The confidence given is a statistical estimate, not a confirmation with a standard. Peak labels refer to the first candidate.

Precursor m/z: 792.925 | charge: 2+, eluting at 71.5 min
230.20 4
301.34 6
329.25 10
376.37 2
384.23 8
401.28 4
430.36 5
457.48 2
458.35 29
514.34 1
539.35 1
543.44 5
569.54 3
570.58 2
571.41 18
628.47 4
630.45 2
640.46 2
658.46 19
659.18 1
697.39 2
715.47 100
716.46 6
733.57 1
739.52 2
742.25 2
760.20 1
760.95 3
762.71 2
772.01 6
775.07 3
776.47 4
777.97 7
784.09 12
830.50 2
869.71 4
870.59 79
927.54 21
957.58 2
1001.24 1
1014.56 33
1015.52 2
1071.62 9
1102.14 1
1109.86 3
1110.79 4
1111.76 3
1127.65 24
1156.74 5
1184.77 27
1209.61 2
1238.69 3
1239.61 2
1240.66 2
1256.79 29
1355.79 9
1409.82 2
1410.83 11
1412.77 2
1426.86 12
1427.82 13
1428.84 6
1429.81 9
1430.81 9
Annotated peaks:
401.28 y3+ +PER
514.34 y4+ +L
628.47 y6+ +GG
715.47 y7+ +S
927.54 y9+ +PD
1014.56 y10+ +S
1127.65 y11+ +I
1256.79 y12+ +Q(deam)
329.25 b1+ +(tmt)-V
458.35 b2+ +Q(deam)
658.46 b4+ +IS
870.59 b6+ +PD
957.58 b7+ +S
1071.62 b9+ +GG
1184.77 b10+ +L
1410.83 b12+ +PE
384.23 y3-NH3+
697.39 y7-H2O+
1238.69 y12-H2O+
640.46 b4-H2O+
301.34 a1+
430.36 a2+
543.44 a3+
1156.74 a10+
571.41 y5+ or b3+
784.09 precursor-H2O++
716.46 y7+ isotope
1015.52 y10+ isotope
Candidate: (tmt)-VQ(deam)ISPDSGGLPER
Est. probability: 98%
Close rivals: none in contention
Elemental formula: C65[13C]4H114N17[15N]O24 | Calculated monoisotopic mass: 1583.8358 Da | Explained intensity: 78% | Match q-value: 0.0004 | Protein: Far upstream element-binding protein 2 (KHSRP, Q92945) | Protein positions: 178-190 | Order taken from the database: P5-D6, P11-E12

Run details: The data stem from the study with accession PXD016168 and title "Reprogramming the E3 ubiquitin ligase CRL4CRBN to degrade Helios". Taxon: Homo sapiens. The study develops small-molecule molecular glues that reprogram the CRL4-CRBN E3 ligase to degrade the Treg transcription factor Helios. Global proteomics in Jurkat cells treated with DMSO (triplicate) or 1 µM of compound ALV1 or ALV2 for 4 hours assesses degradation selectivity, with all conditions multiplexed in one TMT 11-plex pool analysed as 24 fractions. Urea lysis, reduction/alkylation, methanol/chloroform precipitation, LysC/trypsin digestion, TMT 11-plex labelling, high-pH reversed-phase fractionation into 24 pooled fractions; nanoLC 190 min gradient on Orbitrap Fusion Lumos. Recorded for this sample: run type: fraction series; strain: Jurkat; material: cells; health: T-cell acute lymphoblastic leukemia cell line; time: 4 hours; tmt channels: vehicle (DMSO) x3, ALV1 1 µM, ALV2 1 µM; fraction: 21. The protease used was trypsin. Instrument = Orbitrap Fusion Lumos; fragmentation = CID. The fragment scans are low resolution (about ±0.5 m/z).